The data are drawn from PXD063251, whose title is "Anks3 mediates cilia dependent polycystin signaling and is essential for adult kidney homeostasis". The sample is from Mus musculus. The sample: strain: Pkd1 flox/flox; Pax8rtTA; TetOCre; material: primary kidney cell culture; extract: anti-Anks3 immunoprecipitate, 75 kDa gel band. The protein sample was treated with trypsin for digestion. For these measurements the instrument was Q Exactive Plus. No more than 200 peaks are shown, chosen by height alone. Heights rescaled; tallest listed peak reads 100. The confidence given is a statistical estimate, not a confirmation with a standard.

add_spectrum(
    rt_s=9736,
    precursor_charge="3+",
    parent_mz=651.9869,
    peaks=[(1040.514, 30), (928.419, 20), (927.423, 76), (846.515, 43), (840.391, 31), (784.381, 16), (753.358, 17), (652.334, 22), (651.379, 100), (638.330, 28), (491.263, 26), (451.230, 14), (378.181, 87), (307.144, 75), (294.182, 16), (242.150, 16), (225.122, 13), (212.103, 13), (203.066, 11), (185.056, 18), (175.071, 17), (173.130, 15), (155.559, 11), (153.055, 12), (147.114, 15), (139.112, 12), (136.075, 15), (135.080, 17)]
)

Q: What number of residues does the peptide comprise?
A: It has 18 residues.

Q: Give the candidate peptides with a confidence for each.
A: DSSPTLLEALSSDFLAC(+57.02)K - firm

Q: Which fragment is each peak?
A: 147.114 y1, 307.144 y2, 378.181 y3, 491.263 y4, 638.330 y5, 753.358 y6, 840.391 y7, 927.423 y8, 1040.514 y9, 203.066 b2, 185.056 b2-H2O, 175.071 a2, 928.419 y8 13C

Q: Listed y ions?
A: y1, y2, y3, y4, y5, y6, y7, y8 and y9.

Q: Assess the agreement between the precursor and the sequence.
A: Taking 651.9873 as the calculated m/z, the error equals -0.6 ppm.